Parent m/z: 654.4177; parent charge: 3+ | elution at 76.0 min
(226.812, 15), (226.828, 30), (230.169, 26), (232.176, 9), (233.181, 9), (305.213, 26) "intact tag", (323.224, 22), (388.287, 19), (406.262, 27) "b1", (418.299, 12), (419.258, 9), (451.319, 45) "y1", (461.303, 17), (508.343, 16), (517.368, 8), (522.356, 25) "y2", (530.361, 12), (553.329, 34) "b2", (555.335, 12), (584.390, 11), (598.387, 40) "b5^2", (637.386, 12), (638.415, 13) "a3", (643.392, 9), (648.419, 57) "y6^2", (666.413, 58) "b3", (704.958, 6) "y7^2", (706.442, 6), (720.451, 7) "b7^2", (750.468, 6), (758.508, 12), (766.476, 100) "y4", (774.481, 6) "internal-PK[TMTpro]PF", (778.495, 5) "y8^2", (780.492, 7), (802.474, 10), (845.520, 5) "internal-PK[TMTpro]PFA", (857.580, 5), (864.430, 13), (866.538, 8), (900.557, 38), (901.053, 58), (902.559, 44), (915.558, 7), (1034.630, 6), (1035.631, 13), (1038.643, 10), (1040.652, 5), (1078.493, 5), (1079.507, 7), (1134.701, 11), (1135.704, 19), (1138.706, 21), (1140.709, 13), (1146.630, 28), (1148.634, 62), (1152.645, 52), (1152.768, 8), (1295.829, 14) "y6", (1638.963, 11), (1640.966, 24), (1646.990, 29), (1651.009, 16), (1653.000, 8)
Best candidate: [TMTpro]-TFLPK[TMTpro]PFAK[TMTpro] (99%)
Mods: a TMTpro tag on the N-terminus, a TMTpro tag on K5 and a TMTpro tag on K9
Monoisotopic mass: 1960.2331 Da
Intensity explained: 37%
Cleavages seen: 6 of 8
Observed mass: 1960.231 Da

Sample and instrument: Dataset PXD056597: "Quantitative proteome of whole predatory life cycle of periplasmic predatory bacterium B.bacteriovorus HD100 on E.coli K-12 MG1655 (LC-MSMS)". Sample species: Bdellovibrio bacteriovorus HD100. The sample: strain: HD100 and K-12 MG1655; material: cell pellet; genotype: wild type; medium: Ca/HEPES buffer. The digest was prepared with trypsin. Run on Orbitrap Fusion Lumos.